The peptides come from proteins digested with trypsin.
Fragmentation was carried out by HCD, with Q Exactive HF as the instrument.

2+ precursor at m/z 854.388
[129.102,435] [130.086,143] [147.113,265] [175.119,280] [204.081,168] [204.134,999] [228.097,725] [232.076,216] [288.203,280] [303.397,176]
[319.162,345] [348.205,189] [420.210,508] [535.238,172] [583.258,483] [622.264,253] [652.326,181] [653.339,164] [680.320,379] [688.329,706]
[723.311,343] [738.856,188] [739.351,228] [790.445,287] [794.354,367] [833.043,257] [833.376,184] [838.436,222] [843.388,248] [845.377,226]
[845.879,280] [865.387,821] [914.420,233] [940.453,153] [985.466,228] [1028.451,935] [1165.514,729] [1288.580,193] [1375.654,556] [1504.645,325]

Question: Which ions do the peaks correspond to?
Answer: 129.102 [y1-H2O], 130.086 [y1-NH3], 147.113 [y1], 204.081 [a2], 204.134 [y2], 232.076 [b2], 319.162 [y3], 348.205 [int PLH], 420.210 [y4], 535.238 [y5], 583.258 [y11++], 622.264 [y6], 652.326 [a6], 653.339 [int PLHYAA], 680.320 [b6], 688.329 [y13++], 723.311 [y7], 738.856 [y14++], 739.351 [y14++ isotope], 794.354 [y8], 843.388 [b7], 845.377 [precursor-H2O++], 845.879 [precursor-NH3++], 865.387 [y9], 914.420 [b8], 985.466 [b9], 1028.451 [y10], 1165.514 [y11], 1288.580 [b12], 1375.654 [y13], 1504.645 [b14]

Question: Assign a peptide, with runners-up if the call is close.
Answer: GC[Propionamide]TPLHYAATSDTDGK
Reliability: confident, 99%
Close rivals: none found